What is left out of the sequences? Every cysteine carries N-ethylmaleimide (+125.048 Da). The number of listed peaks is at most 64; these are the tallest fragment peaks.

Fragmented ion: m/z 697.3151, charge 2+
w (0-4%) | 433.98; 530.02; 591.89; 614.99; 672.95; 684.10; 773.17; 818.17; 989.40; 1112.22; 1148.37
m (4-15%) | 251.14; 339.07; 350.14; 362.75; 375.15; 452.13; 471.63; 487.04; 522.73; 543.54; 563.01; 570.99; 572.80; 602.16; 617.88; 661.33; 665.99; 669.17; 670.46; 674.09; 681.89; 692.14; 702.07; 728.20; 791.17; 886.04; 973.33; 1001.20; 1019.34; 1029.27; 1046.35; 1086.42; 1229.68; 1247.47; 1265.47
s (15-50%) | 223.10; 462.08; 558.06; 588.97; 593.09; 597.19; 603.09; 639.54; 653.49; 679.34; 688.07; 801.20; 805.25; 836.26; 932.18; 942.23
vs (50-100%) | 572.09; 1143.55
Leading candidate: SYGGSHIVMSCK
Certainty: 99%
PTMs: only the fixed ones | Molecular formula: C59H92N16O19S2 | Theoretical neutral mass: 1392.6166 Da | Residues the ladder does not order: S1-Y2
What each peak is:
| m/z | ion |
|---|---|
| 572.09 | y(10)²⁺ |
| 1143.55 | y(10) |
| 593.09 | y(4) |
| 801.20 | b(8) |
| 462.08 | y(3) |
| 688.07 | prec-H2O²⁺ |
| 805.25 | y(6) |
| 932.18 | b(9) |
| 942.23 | y(7) |
| 588.97 | b(6) |
| 223.10 | a(2) |
| 1247.47 | b(11) |
| 674.09 | y(5)-H2O or a(7) |
| 1019.34 | b(10) |
| 1086.42 | y(9) |
| 375.15 | y(2) |
| 1029.27 | y(8) |
| 543.54 | y(9)²⁺ |
| 471.63 | y(7)²⁺ |
| 702.07 | b(7) |
| 692.14 | y(5) |
| 570.99 | b(6)-H2O |
| 251.14 | b(2) |
| 1001.20 | b(10)-H2O |
| 452.13 | b(5) |
| 773.17 | a(8) |
| 684.10 | b(7)-H2O |
| 433.98 | b(5)-H2O |

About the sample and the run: Protein digestion was performed with trypsin. Instrument: Orbitrap Fusion Lumos, CID. Fragments were measured at unit resolution, so match them within 0.5 m/z.